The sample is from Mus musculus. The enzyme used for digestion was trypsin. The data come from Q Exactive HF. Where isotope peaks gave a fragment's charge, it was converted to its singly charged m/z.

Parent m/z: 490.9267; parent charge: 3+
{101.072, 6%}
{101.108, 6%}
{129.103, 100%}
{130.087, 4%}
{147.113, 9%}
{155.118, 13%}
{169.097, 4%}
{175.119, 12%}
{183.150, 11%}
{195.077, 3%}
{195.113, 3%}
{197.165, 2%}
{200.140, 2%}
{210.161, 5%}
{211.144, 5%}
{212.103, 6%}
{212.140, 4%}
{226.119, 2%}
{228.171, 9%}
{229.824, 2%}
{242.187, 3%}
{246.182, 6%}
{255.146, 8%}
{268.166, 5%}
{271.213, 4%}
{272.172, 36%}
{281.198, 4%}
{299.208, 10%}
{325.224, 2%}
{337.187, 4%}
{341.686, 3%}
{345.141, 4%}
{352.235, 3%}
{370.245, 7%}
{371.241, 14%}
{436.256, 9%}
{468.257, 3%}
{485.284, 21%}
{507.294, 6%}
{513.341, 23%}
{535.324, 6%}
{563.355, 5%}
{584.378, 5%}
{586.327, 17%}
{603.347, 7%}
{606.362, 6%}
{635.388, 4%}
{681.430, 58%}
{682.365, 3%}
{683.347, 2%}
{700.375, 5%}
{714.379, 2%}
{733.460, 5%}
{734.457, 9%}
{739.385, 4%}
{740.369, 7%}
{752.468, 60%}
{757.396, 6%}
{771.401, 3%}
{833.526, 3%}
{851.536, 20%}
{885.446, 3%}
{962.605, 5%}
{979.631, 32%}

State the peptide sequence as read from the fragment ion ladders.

The precursor ion at m/z 490.9267 carries charge 3+, so its neutral mass is 1469.758 Da.

The y series is read from the C-terminus and starts from water plus a proton (19.018):
y1 175.119: +156.101 = R
y2 272.172: +97.053 = P
y3 371.241: +99.069 = V
y4 485.284: +114.043 = N
y6 700.375: +215.091 = a mass that would fit N + T, or Q + S
y7 757.396: +57.021 = G
Last y ion to MH+: 713.37 = residues left unassigned

b ions in order from the N-terminus, measured from a proton (1.007):
b2 242.187: +241.180 = a mass that would fit K + L/I
b3 370.245: +128.058 = Q
b? 714.379: +344.134 = residues left unassigned
b? 771.401: +57.022 = G
b? 885.446: +114.045 = N

The complement of y 485.284 lies 101.04 from b 885.446: T

So far the sequence reads <gap 241.180>Q<gap 344.134>GNTNVPR, with masses in place of the unread parts.

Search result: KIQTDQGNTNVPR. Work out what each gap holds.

The gap of 241.180 is KI, calculated 241.179.
The gap of 344.134 is TDQ, calculated 344.133.
Total: 1469.759 Da calculated, 1469.758 Da from the precursor.

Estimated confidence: 0.99
Fragment matches: 175.119 y1, 272.172 y2, 371.241 y3, 485.284 y4, 700.375 y6, 757.396 y7, 242.187 b2, 370.245 b3, 714.379 b6, 771.401 b7, 885.446 b8, 255.146 y2-NH3, 468.257 y4-NH3, 682.365 y6-H2O, 683.347 y6-NH3, 341.686 y6-H2O 2+, 739.385 y7-H2O, 740.369 y7-NH3, 352.235 b3-H2O, 101.108 a1, 345.141 QTD internal, 101.072 imm. Q